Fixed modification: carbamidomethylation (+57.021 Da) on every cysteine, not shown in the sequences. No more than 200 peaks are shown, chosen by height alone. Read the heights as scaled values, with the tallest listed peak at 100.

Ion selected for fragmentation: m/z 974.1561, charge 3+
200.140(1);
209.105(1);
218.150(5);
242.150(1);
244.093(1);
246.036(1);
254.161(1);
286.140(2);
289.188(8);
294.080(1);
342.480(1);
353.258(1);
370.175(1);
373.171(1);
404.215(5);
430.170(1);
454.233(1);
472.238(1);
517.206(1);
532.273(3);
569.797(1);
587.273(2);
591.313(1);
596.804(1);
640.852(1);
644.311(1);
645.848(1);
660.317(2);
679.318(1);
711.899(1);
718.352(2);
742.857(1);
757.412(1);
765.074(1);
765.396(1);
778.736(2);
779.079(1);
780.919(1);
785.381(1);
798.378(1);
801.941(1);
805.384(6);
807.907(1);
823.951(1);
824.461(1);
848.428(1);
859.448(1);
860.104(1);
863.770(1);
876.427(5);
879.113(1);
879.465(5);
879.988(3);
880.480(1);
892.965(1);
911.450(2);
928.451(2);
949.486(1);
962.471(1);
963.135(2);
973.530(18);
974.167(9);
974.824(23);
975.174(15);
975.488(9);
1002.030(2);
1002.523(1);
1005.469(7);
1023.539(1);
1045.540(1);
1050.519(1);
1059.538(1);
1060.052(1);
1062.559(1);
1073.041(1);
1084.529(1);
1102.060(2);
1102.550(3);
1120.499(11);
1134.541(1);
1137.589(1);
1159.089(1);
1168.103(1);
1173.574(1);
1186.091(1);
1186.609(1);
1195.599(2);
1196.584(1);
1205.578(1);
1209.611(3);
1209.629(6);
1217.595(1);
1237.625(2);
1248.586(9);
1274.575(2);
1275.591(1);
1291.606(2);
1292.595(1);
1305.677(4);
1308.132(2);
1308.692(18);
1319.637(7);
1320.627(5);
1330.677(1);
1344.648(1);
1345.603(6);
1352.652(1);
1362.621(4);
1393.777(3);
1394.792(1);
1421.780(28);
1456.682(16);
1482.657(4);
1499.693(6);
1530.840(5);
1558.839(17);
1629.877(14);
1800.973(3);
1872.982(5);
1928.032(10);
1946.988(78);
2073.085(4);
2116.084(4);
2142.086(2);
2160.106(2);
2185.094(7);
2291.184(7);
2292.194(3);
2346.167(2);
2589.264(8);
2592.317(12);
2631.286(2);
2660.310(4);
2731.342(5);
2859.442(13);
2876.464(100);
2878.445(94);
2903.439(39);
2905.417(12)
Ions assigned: 218.150 -> y2+ +AK; 289.188 -> y3+ +A; 404.215 -> y4+ +D; 532.273 -> y5+ +Q; 718.352 -> y6+ +W; 805.384 -> y7+ +S; 876.427 -> y8+ +A; 1005.469 -> y9+ +E; 1120.499 -> y10+ +D; 1291.606 -> y11+ +K(+43.01); 1362.621 -> y12+ +A; 1499.693 -> y13+ +H; 879.113 -> y24+++; 286.140 -> b3+ +LGD; 373.171 -> b4+ +S; 472.238 -> b5+ +V; 587.273 -> b6+ +D; 928.451 -> b9+ +GQR; 569.797 -> b11++ +PL; 1209.629 -> b12+ +A; 1308.692 -> b13+ +V; 1421.780 -> b14+ +I; 1558.839 -> b15+ +H; 1629.877 -> b16+ +A; 1800.973 -> b17+ +K(+43.01); 2116.084 -> b20+ +DEA; 1102.060 -> b21++ +S; 200.140 -> y2-H2O+; 1274.575 -> y11-NH3+; 1345.603 -> y12-NH3+; 1482.657 -> y13-NH3+; 798.378 -> y14-NH3++; 1159.089 -> y21-NH3++; 454.233 -> b5-H2O+; 596.804 -> b12-NH3++; 645.848 -> b13-H2O++; 2185.094 -> b21-H2O+; 1186.091 -> b22-H2O++; 1308.132 -> b24-NH3++; 1393.777 -> a14+; 1530.840 -> a15+; 430.170 -> int WQD; 517.206 -> int SWQD
Rank 1: LGDSVDGQRPLAVIHAK(+43.01)DEASWQDAAK, 90%
Monoisotopic mass: 2919.4475 Da
Precursor mass error: -0.4 ppm
Intensity explained: 25%
Cleavages seen: 20 of 26
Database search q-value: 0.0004
Protein: Thymidine phosphorylase (deoA, A0A7H8UCJ4)
Residues: 389-415
Precursor neutral mass: 2919.446 Da
Stretches of unproven order: L1-D3, G7-R9, P10-L11, A26-K27

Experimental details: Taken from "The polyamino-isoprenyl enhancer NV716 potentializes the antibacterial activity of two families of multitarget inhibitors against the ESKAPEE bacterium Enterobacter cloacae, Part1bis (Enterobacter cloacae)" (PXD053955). Sample: Enterobacter cloacae. Sample details: strain: ATCC 23355; material: cell lysate; extract: streptavidin enrichment of click-labelled proteins. Protease used: trypsin. Spectra were acquired on Q Exactive Plus. Note that fragments of known charge are reported as if singly charged.